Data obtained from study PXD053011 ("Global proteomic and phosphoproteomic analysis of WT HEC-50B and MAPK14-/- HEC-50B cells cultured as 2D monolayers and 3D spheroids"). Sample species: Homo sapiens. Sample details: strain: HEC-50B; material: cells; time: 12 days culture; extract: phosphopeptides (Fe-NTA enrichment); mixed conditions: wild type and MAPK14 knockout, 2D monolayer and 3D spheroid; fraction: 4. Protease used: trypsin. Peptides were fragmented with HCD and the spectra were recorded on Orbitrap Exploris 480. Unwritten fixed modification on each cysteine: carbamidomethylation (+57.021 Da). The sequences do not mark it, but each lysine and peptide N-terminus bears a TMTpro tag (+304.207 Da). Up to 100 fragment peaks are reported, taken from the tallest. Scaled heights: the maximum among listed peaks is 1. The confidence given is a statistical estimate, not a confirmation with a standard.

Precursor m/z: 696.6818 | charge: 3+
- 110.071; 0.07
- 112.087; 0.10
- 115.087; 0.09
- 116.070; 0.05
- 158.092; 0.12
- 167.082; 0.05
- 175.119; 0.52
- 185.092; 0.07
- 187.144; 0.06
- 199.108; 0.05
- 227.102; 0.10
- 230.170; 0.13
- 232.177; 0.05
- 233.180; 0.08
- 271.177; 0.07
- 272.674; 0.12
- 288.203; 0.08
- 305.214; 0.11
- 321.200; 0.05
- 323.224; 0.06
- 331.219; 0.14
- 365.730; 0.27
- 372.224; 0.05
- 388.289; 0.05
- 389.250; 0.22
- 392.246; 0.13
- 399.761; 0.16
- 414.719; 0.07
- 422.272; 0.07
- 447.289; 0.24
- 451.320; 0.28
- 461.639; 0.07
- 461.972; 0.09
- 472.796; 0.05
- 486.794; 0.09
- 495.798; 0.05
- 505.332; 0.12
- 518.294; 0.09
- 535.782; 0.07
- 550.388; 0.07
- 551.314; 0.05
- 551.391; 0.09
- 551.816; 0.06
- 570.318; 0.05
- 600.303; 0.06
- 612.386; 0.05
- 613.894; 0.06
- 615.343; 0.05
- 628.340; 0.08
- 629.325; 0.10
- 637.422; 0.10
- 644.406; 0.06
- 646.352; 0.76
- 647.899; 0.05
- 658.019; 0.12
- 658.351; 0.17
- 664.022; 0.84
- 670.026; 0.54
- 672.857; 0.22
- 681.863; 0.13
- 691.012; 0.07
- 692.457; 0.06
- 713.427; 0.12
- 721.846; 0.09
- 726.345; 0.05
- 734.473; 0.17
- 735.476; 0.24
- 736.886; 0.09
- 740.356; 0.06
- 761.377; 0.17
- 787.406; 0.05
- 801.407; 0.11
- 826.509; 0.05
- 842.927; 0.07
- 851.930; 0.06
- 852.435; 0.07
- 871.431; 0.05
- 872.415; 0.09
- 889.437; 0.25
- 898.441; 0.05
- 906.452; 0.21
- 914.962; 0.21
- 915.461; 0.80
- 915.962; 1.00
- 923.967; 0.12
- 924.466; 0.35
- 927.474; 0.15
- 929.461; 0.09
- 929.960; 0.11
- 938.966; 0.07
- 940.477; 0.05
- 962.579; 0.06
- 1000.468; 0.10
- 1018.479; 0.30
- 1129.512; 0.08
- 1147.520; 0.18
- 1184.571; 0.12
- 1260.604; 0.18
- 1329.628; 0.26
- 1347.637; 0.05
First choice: SLRS(ph)LEEQDQETLR (prob. 99%)
Modifications: phosphorylation on S4
Theoretical neutral mass: 2087.0221 Da
Precursor mass error: +0.7 ppm
Explained intensity: 46%
Bonds covered: 13 of 13
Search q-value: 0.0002
Source protein: Nestin (NES, P48681)
Taxon: Homo sapiens
Assignments:
* 175.12 = y1
* 288.20 = y2
* 389.25 = y3
* 518.29 = y4
* 646.35 = y5
* 761.38 = y6
* 889.44 = y7
* 1018.48 = y8
* 1147.52 = y9
* 1260.60 = y10
* 392.25 = b1
* 505.33 = b2
* 331.22 = b3^2
* 414.72 = b4^2
* 535.78 = b6^2
* 600.30 = b7^2
* 721.85 = b9^2
* 158.09 = y1-NH3
* 271.18 = y2-NH3
* 372.22 = y3-NH3
* 628.34 = y5-H2O
* 629.33 = y5-NH3
* 871.43 = y7-H2O
* 872.42 = y7-NH3
* 1000.47 = y8-H2O
* 1129.51 = y9-H2O
* 1329.63 = y11-H3PO4
* 644.41 = b3-NH3
* 365.73 = b4-H3PO4^2
* 422.27 = b5-H3PO4^2
* 486.79 = b6-H3PO4^2
* 551.31 = b7-H3PO4^2
* 615.34 = b8-H3PO4^2
* 672.86 = b9-H3PO4^2
* 736.89 = b10-H3PO4^2
* 801.41 = b11-H3PO4^2
* 851.93 = b12-H3PO4^2
* 664.02 = precursor-H3PO4^3
* 691.01 = precursor-NH3^3
* 112.09 = imm(R-NH3)
* 305.21 = whole tag
* 551.82 = b7-H3PO4^2 M+1
* 852.44 = b12-H3PO4^2 M+1